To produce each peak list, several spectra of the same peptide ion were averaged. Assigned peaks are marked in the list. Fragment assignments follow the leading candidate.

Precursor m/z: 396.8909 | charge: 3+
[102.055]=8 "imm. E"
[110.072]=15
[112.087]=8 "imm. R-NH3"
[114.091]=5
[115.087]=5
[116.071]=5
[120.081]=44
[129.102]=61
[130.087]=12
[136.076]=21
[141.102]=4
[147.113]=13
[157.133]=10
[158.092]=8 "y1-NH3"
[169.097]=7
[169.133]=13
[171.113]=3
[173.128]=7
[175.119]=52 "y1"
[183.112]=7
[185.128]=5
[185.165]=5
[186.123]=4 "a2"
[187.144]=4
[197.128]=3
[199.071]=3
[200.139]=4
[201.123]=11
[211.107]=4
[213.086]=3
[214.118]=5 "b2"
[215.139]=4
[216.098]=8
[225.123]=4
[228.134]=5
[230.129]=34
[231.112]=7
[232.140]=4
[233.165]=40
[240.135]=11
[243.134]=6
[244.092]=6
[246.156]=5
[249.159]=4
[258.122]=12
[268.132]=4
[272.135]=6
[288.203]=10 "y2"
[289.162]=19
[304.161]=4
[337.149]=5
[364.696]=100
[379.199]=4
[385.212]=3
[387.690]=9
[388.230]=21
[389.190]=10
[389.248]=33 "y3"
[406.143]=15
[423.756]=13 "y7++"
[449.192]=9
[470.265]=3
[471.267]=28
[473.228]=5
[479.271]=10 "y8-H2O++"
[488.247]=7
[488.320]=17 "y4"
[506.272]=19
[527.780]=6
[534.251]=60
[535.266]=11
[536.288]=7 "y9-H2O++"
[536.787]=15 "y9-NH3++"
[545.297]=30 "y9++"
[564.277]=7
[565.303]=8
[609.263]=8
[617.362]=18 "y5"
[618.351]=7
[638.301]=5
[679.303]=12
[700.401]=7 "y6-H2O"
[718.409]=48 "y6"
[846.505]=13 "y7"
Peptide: VNEKTEVTIR
Match confidence: secure
Other possibilities: none
Modified residues: none
Formula: C50H89N15O18
Theoretical neutral mass: 1187.6510 Da
Order taken from the database: none

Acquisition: The sample was taken from Escherichia coli. Peptides were fragmented with HCD.